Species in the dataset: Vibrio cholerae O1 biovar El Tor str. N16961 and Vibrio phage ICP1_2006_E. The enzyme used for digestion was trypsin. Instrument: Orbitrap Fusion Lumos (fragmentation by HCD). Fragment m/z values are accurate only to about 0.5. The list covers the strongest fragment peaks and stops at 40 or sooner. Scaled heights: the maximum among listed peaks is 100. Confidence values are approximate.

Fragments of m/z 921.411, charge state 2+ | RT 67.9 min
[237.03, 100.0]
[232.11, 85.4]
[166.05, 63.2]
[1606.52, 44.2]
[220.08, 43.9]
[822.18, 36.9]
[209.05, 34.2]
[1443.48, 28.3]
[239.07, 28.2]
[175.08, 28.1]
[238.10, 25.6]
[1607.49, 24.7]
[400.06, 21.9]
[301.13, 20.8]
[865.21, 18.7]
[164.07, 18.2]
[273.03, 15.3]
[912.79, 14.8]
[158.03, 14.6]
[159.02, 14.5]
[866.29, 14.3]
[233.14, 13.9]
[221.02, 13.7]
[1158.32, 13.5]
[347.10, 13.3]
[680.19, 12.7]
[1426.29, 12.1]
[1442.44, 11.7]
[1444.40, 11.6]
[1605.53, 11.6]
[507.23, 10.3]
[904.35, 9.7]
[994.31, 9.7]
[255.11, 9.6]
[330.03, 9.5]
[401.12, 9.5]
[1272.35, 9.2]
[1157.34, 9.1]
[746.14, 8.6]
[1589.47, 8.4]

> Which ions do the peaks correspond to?
y1 +R = 175.08 | y2 +G = 232.11 | y3 +D = 347.10 | y5 +FW = 680.19 | y7 +NA = 865.21 | y8 +E = 994.31 | y9 +Y = 1157.34 | y12 +GNN = 1442.44 | y13 +Y = 1605.53 | b2 +VH = 237.03 | b3 +Y = 400.06 | y1-NH3 = 158.03 | y3-NH3 = 330.03 | a2 = 209.05 | imm(W) = 159.02

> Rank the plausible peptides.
{"VHYGNNYENAFWDGR": 0.99}

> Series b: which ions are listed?
b2 and b3.